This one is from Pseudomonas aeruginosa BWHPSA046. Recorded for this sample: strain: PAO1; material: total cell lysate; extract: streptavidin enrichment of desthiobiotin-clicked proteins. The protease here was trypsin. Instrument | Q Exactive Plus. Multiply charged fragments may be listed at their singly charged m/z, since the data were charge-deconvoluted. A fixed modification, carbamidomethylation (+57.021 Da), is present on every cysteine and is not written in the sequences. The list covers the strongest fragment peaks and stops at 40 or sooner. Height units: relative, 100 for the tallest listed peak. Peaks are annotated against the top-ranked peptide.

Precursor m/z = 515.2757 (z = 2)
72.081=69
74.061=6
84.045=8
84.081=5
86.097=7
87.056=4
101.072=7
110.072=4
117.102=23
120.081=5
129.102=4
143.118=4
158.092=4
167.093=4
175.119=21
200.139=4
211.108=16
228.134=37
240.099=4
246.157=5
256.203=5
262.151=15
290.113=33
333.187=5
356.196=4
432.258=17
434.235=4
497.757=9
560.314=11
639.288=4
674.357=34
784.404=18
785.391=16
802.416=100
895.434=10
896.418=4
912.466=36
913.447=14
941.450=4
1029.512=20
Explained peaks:
175.119 y1
262.151 y2
432.258 y4
560.314 y5
674.357 y6
802.416 y7
228.134 b2
356.196 b3
158.092 y1-NH3
784.404 y7-H2O
785.391 y7-NH3
912.466 y8-H2O
913.447 y8-NH3
211.108 b2-NH3
200.139 a2
72.081 imm. V
84.045 imm. Q-NH3
86.097 imm. L/I
87.056 imm. N
101.072 imm. Q
Top hit: VQQNQGLSR
Confidence: very high
Other contenders: none in contention
PTMs: none
Elemental formula: C41H72N16O15
Theoretical neutral mass: 1028.5363 Da
Error: +0.5 ppm
Order taken from the database: V1-Q2, G6-L7